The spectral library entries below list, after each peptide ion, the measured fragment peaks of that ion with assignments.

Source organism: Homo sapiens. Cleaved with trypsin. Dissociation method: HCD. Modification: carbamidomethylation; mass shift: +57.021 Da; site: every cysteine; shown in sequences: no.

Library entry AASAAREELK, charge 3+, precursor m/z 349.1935
115.087(999) = a2
452.249(919) = y8^2+
644.301(840)
147.113(754) = y1
129.103(659) = y1-H2O
130.087(580) = y1-NH3
143.082(473) = b2
260.197(461) = y2
487.767(414) = y9^2+
715.338(317)
131.082(303) = internal-AS-CO
757.385(277)
616.305(240)
408.733(186) = y7^2+
159.077(185) = internal-AS
729.390(157)
745.421(140) = y6
478.762(122) = y9-H2O^2+
457.242(111)
557.268(109)
816.459(108) = y7
828.421(108)
373.215(96) = y6^2+
687.343(84)
515.257(83)
486.231(80) = internal-AREE
110.072(74)
242.187(73) = y2-H2O
775.398(71)
159.092(64)
261.157(64)
386.216(55) = internal-SAAR
728.399(53) = y6-NH3
800.428(50)
130.066(48)
670.353(48)
230.113(47) = b3
365.199(45)
688.356(45)
372.189(44) = b5
697.324(43)
212.104(42) = b3-H2O
443.739(38) = y8-NH3^2+
487.267(38)
626.292(37)
102.055(36) = E immonium
443.246(36) = y8-H2O^2+
903.492(35) = y8
774.413(34)
654.283(34)
586.296(34)
461.236(32)
322.654(32)
674.384(31) = y5
529.274(30)
799.437(30) = y7-NH3
846.437(29)
308.656(28)
767.373(27)
558.279(27)
186.124(27)
518.281(27) = y4
371.230(26) = y3-H2O
399.145(26)
Est. probability: 99%

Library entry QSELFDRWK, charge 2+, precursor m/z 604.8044
751.388(999) = y5
596.297(869) = p-NH3^2+
489.293(699) = y3
595.801(665) = p-H2O^2+
198.087(450) = b2-H2O
284.009(422)
864.468(416) = y6
587.294(325) = y4-NH3
361.198(307)
531.754(306) = b8^2+
327.131(290) = b3-H2O
213.993(271)
129.102(269) = y1-H2O
993.517(266) = y7
859.399(242) = b7-NH3
171.076(241)
310.103(233)
328.115(224) = b3-NH3
623.294(217)
170.092(212)
733.377(210) = y5-H2O
734.371(208)
333.192(197) = y2
147.113(194) = y1
120.081(191) = F immonium
273.029(185)
419.203(179) = internal-FDR
199.071(177) = b2-NH3
159.092(175) = W immonium
648.329(171)
216.098(169) = b2
130.086(165) = y1-NH3
496.995(165)
441.201(158) = b4-NH3
440.213(157) = b4-H2O
432.741(156) = y6^2+
761.407(143)
1081.540(143)
274.014(141)
455.967(140)
447.255(136)
173.092(135)
736.381(135)
313.025(134)
255.019(132)
472.269(130) = y3-NH3
145.097(129)
702.301(126)
975.499(124) = y7-H2O
136.076(112)
1080.562(108)
180.077(81)
413.204(79)
345.140(78) = b3
777.387(77)
847.447(76) = y6-NH3
586.310(74) = y4-H2O
126.055(72)
429.708(69) = b7-H2O^2+
197.128(68)
476.226(66)
866.434(61)
153.066(61)
376.197(61) = y5^2+
Est. probability: 99%

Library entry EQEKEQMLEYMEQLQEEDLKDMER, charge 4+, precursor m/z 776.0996
866.545(999)
978.940(630) = y15^2+
897.406(572) = y14^2+
831.887(515) = y13^2+
703.335(452) = y11^2+
136.076(440) = Y immonium
885.373(378) = b7-H2O
758.857(342) = y12-NH3^2+
638.286(315) = y10-NH3^2+
822.884(309) = y13-H2O^2+
1043.457(298) = y16^2+
646.791(274) = y10^2+
550.224(273) = y4
754.336(271) = b6-H2O
767.364(265) = y12^2+
1035.470(258) = y8
240.098(246) = b2-H2O
258.109(239) = b2
1127.503(237) = b9-H2O
435.201(228) = y3
1164.515(223) = y9
791.415(190) = y6
1145.513(185) = b9
1292.586(184) = y10
582.766(161) = y9^2+
1405.671(161) = y11
814.368(160)
389.149(160) = internal-EQM
903.388(154) = b7
979.628(153)
888.398(149) = y14-H2O^2+
678.324(143) = y5
129.066(140)
758.351(139) = y12-H2O^2+
571.309(138)
243.133(138) = internal-LE
906.442(135) = y7
1146.490(134)
656.393(131)
1100.001(128) = y17^2+
267.116(128) = internal-YM-CO
594.811(121)
424.154(119) = internal-EYM
998.460(80) = b8-H2O
175.119(77) = y1
772.345(72) = b6
768.377(70)
608.272(67)
396.208(66) = y6^2+
219.113(66)
295.111(64) = internal-YM
518.244(64) = y8^2+
666.379(63)
980.616(62)
573.759(62) = y9-H2O^2+
1290.554(61) = b10-H2O
261.091(60) = internal-ME
265.117(58)
564.253(58) = b9-H2O^2+
684.392(58)
759.849(58)
868.358(57)
2478.514(55)
573.264(54) = b9^2+
Est. probability: 99%

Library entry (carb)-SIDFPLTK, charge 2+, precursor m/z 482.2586
720.388(999) = y6
173.128(964)
458.295(909) = y4
605.362(490) = y5
120.080(363) = F immonium
248.159(325) = y2
704.365(292)
476.258(241)
233.164(237)
201.122(210) = internal-ID-CO
312.190(180) = internal-PLT
591.285(169)
360.153(166) = internal-DFP
226.117(157) = b2-H2O
833.473(150) = y7
131.045(145) = b1
316.149(141)
129.102(128) = y1-H2O
211.143(111) = internal-PL
229.117(109) = internal-ID
147.112(109) = y1
587.352(103) = y5-H2O
440.284(100) = y4-H2O
230.149(99) = y2-H2O
261.159(97)
702.378(83) = y6-H2O
183.148(78) = internal-PL-CO
235.107(75) = internal-DF-CO
361.243(74) = y3
750.407(71)
136.075(71)
199.107(70)
175.118(67)
263.101(61) = internal-DF
294.181(52) = y5-H2O^2+
130.086(52) = y1-NH3
359.153(51) = b3
574.288(50)
128.107(49)
255.144(49)
473.237(48) = internal-IDFP
199.179(42)
245.127(39) = internal-FP
217.132(39) = internal-FP-CO
703.372(38)
645.350(38)
546.285(34)
133.085(34)
157.096(33)
808.414(32)
358.210(32) = internal-FPL
155.117(30)
214.118(30)
817.456(29)
157.133(28)
183.112(28)
197.127(27) = internal-LT-H2O
215.138(27) = internal-LT
330.200(26)
260.196(26)
143.117(24)
749.390(16)
268.163(16)
244.128(16) = b2
Est. probability: 99%